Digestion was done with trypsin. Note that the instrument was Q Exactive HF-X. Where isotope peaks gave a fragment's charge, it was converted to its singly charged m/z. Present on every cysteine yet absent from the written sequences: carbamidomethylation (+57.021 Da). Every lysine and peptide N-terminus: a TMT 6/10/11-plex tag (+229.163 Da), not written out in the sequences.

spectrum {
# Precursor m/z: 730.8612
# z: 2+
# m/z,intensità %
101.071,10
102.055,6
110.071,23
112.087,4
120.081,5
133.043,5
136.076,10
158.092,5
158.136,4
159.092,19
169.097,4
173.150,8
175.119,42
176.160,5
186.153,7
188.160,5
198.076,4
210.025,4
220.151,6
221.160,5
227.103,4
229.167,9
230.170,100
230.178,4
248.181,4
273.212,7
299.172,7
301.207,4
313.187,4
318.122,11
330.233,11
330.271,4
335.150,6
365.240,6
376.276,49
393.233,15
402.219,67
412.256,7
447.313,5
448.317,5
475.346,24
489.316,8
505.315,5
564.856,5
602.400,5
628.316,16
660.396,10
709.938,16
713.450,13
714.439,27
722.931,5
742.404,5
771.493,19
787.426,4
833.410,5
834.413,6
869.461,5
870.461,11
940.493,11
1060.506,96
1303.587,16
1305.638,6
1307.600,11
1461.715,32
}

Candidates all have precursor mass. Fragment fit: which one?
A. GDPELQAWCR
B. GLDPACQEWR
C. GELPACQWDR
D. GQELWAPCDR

Selected: A, GDPELQAWCR.

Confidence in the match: 99%
Ion assignments: 101.071 -> Imm-Q; 102.055 -> Imm-E; 112.087 -> Imm-R-NH3; 133.043 -> Imm-C(cam); 158.092 -> y1-NH3; 159.092 -> Imm-W; 175.119 -> y1; 230.170 -> intact tag; 313.187 -> LQA internal; 318.122 -> y2-NH3; 335.150 -> y2; 402.219 -> b2; 628.316 -> b4; 833.410 -> y6; 869.461 -> b6; 940.493 -> b7